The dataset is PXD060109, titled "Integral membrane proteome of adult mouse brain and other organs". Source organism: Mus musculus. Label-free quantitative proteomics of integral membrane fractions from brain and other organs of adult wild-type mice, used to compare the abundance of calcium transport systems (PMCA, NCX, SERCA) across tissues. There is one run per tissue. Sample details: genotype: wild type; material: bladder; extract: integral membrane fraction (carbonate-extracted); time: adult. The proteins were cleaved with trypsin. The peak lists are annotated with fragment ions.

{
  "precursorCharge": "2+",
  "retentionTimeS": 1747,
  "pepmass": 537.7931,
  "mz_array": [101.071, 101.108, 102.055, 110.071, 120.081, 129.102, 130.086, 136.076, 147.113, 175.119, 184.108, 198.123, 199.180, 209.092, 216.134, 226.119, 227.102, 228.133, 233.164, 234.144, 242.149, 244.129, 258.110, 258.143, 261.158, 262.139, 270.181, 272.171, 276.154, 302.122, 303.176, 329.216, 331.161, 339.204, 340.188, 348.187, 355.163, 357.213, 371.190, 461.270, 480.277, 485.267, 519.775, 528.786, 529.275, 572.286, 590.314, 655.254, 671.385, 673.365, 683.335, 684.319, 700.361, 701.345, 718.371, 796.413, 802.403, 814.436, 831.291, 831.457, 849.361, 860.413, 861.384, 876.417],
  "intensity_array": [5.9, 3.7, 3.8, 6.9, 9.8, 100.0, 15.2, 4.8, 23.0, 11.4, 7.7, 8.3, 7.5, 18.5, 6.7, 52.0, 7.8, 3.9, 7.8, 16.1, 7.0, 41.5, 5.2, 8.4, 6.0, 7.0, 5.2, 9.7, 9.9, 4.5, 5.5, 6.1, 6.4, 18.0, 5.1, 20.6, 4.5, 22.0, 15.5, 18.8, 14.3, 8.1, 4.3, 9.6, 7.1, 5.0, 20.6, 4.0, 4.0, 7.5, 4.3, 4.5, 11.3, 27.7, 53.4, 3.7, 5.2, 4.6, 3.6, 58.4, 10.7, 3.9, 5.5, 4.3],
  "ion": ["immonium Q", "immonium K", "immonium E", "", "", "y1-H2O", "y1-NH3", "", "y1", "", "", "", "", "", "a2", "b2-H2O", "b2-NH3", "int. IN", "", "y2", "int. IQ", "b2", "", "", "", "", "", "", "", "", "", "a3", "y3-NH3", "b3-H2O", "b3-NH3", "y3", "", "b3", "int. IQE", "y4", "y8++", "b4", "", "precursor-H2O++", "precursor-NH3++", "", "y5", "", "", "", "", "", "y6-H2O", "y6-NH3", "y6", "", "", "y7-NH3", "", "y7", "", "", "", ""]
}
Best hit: DKIQEINSK
Confidence: near certain
Molecular formula: C45H79N13O17 | Theoretical neutral mass: 1073.5717 Da | Share of listed intensity explained: 74% | Source protein: Laminin subunit alpha-4 (Lama4, P97927) | Position in protein: 386-394 | Stretches of unproven order: none